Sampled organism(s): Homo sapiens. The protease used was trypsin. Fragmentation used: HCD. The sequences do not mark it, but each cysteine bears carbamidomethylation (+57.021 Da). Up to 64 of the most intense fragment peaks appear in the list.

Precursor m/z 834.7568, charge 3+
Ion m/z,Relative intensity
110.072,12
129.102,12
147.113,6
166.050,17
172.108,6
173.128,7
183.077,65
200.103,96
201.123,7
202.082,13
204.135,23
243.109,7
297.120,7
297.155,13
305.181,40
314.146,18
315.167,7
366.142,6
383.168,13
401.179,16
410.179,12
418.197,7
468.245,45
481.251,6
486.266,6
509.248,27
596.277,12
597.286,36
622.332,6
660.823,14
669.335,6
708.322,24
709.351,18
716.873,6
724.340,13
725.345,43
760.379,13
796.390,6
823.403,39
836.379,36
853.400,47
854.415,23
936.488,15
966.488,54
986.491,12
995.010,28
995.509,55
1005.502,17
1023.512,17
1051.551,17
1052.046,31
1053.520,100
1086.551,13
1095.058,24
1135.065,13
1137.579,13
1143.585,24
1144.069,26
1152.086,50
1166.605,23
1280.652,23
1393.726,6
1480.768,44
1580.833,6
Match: AQNSLGSQHVSLNLSLQQEYTGK (confidence 0.99)
Modifications: none; Chemical formula: C106H172N32O38; Calculated mass: 2501.2510 Da; Precursor mass error: -1.0 ppm; Explained intensity: 78%; Taxon: Homo sapiens; Measured neutral mass: 2501.249 Da; Residues the ladder does not order: A1-Q2, G6-V10
Fragment matches:
147.113,y(1)
204.135,y(2)
305.181,y(3)
468.245,y(4)
597.286,y(5)
725.345,y(6)
853.400,y(7)
966.488,y(8)
1053.520,y(9)
1166.605,y(10)
1280.652,y(11)
1393.726,y(12)
1480.768,y(13)
995.010,y(18)^2+
1051.551,y(19)^2+
1095.058,y(20)^2+
1152.086,y(21)^2+
200.103,b(2)
314.146,b(3)
401.179,b(4)
129.102,y(1)-18
708.322,y(6)-17
836.379,y(7)-17
418.197,y(7)-18^2+
986.491,y(18)-17^2+
1086.551,y(20)-17^2+
1143.585,y(21)-17^2+
183.077,b(2)-17
297.120,b(3)-17
383.168,b(4)-18
760.379,b(15)-17^2+
172.108,a(2)
173.128,internal SL-28
201.123,internal SL
202.082,internal NS
243.109,internal QN
297.155,internal NSL-18
315.167,internal NSL
410.179,internal GSQH
110.072,H immonium
995.509,y(18)^2+ M+1
1052.046,y(19)^2+ M+1